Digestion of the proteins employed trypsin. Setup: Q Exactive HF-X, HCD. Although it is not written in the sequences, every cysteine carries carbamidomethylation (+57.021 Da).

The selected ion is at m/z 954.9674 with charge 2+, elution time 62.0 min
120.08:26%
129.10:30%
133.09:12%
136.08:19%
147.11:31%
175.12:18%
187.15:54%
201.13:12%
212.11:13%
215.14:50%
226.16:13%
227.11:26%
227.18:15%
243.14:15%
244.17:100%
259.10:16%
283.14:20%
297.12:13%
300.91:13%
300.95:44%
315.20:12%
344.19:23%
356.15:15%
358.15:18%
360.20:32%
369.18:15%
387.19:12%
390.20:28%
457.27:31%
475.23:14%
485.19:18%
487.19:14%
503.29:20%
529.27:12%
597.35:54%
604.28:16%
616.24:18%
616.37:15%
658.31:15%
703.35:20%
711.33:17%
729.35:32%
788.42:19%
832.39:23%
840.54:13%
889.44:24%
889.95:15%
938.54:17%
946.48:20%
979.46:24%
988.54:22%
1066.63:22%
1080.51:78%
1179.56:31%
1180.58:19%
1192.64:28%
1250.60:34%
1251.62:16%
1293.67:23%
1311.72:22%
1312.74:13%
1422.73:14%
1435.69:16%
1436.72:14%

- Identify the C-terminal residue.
  K, lysine.

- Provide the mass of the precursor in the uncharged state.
  The calculation (m/z − 1.00728) × 2 returns 1907.920 Da.

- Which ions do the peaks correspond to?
  147.11 y1+, 129.10 y1-H2O+, 390.20 y4+, 1192.64 y12+, 120.08 Imm-F, 889.44 y17++, 832.39 y16-NH3++, 1293.67 y13+, 988.54 y10+, 703.35 y14-NH3++, 503.29 y5+, 788.42 y8+, 485.19 PEEE internal, 358.15 b3+, 616.24 b5+, 356.15 PEE internal, 616.37 y6+, 487.19 b4+, 1422.73 y14+

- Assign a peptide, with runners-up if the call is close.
  MPEEETGFSLGDLLGADK - 99%
Looks chimeric with: TLEEGQAVTFEVEDGQR, 2+, precursor 954.45. Ions: 175.12 y1+, 215.14 b2+, 344.19 b3+, 360.20 y3+, 475.23 y4+, 604.28 y5+, 658.31 b6+, 729.35 b7+, 979.46 y8+, 1080.51 y9+